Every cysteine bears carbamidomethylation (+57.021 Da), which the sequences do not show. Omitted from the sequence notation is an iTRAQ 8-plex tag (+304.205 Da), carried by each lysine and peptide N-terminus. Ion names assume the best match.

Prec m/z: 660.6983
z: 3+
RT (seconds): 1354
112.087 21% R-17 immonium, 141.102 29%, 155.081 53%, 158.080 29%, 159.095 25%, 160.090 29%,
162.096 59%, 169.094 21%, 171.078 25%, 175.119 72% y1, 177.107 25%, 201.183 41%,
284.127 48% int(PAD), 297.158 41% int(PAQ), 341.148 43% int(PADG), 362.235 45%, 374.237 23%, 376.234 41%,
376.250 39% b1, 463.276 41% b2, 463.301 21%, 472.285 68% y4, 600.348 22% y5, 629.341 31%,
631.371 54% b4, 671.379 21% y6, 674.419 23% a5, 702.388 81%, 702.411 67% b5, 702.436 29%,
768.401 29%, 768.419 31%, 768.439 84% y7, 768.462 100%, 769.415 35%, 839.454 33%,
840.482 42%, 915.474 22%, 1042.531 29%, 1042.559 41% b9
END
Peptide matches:
1) ASPAAPADGVAPAQPSIR (99%)
Molecular formula: C79[13C]7H142N25[15N]O27 | Calculated mass: 1979.0743 Da | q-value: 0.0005 | Source protein: Calmodulin regulated spectrin associated protein family member 3 (CAMSAP3, A0ABI8ACZ8) | Location: 192-209 | Taxon: Felis catus | Measured neutral mass: 1979.073 Da | Residues whose order the peaks leave open: P3-A4, P6-G9, V10-A11, P15-I17

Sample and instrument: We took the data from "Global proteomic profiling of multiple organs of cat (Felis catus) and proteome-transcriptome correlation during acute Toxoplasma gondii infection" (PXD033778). Origin (species): Felis catus. Experimental condition: time: 7 days post-infection. The digesting enzyme was trypsin. Data acquired on TripleTOF 5600.